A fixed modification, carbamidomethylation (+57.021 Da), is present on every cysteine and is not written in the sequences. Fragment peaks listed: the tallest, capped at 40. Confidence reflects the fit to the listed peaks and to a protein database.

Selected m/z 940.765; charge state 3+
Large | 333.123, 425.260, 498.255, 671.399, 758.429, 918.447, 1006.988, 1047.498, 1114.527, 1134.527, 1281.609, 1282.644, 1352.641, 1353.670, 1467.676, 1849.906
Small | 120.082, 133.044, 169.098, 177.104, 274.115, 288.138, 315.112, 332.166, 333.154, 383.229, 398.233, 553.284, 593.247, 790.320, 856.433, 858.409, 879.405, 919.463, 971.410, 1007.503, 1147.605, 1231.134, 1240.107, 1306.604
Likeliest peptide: ATCLM(ox)SQYPALTDAFSECSFVHLR
Certainty: 0.99
Modifications: oxidation on M5
Explained intensity: 70%
Cleavages seen: 13 of 23
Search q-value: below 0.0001
Protein: Uncharacterized protein (A0A8D0I983)
Species: Sus scrofa
Stretches of unproven order: A1-C3, L4-M5, S6-Q7, P9-T12, F20-V21, H22-R24
Annotated peaks: 120.082 F immonium; 133.044 C(cam) immonium; 169.098 int(PA); 315.112 b_3-18; 333.123 b_3; 383.229 int(PALT); 425.260 y_3; 498.255 int(PALTD); 593.247 b_5; 671.399 y_5; 758.429 y_6; 790.320 b_7-18; 918.447 y_7; 971.410 b_8; 1006.988 y_17^2; 1047.498 y_8; 1114.527 y_19^2; 1134.527 y_9; 1281.609 y_10; 1352.641 y_11; 1467.676 y_12; 1849.906 y_16

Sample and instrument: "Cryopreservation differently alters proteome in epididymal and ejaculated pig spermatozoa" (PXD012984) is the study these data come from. The sample was taken from Sus scrofa domesticus. Recorded for this sample: material: spermatozoa. The proteins had been digested by trypsin. Spectra were acquired on TripleTOF 5600.